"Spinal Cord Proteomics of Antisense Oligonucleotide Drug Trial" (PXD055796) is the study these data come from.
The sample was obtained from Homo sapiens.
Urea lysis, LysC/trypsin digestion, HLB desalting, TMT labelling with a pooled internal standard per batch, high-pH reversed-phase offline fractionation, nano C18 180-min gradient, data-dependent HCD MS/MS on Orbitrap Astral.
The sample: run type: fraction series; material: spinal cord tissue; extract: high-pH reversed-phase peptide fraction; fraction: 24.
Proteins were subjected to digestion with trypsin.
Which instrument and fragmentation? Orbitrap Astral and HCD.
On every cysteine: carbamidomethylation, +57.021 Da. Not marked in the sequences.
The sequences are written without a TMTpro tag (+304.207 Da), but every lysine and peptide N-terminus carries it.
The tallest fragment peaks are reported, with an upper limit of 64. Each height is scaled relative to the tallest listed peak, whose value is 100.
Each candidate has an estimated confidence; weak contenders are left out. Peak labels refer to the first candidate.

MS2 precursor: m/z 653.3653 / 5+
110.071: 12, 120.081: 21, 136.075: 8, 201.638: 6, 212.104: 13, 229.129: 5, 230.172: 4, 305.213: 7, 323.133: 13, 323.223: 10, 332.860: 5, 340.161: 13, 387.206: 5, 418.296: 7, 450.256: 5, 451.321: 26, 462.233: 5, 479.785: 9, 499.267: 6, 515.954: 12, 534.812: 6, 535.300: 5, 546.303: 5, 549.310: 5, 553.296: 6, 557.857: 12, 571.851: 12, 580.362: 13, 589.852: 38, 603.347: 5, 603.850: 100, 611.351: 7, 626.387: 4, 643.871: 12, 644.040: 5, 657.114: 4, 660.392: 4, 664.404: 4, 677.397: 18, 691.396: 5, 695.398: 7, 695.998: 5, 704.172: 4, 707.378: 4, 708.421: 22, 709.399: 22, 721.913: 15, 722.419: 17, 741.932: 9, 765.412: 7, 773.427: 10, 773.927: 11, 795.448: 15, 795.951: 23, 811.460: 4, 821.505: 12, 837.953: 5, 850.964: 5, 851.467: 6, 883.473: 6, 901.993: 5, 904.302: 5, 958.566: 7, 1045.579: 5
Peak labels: 451.321 [y1] | 580.362 [y2] | 708.421 [y3] | 821.505 [y4] | 958.566 [y5] | 479.785 [y5^2] | 643.871 [y8^2] | 721.913 [y10^2] | 795.448 [y11^2] | 549.310 [b2] | 450.256 [b5^2] | 603.850 [b8^2] | 709.399 [b10^2] | 773.427 [b11^2] | 691.396 [y3-17] | 534.812 [y6-18^2] | 535.300 [y6-17^2] | 850.964 [y12-17^2] | 901.993 [b13-18^2] | 212.104 [internal PN] | 340.161 [internal PNQ] | 110.071 [imm. H] | 120.081 [imm. F] | 305.213 [intact tag] | 722.419 [y10^2 13C] | 773.927 [b11^2 13C] | 795.951 [y11^2 13C] | 851.467 [y12-17^2 13C]
Best hit: PM(ox)PPRPPLPNQQFGVSLQHLQEK
Match confidence: likely
Alternatives: P(ox)MPPRPPLPNQQFGVSLQHLQEK [long shot]
These differ only in where the modification sits.
Protein: Rho GTPase-activating protein 1 (ARHGAP1, Q07960)
Residues: 230-252
Neutral mass: 3261.790 Da